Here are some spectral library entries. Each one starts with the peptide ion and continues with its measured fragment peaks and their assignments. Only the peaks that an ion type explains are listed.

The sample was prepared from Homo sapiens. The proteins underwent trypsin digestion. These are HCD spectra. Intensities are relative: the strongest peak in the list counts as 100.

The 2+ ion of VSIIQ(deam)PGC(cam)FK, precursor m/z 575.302
120.081 16 imm F
129.103 23 y(1)-H2O
130.087 14 y(1)-NH3
147.113 26 y(1)
159.113 39 a(2)
169.098 12 b(2)-H2O
187.108 50 b(2)
276.171 8 y(2)-H2O
282.182 100 b(3)-H2O
294.182 42 y(2)
300.192 23 b(3)
314.208 12 SII internal
315.113 14 PGC(cam) internal
591.260 12 y(5)-NH3
608.287 54 y(5)
720.303 92 y(6)-NH3
737.330 21 y(6)
850.414 47 y(7)
963.498 15 y(8)
1050.532 31 y(9)
How sure: 99%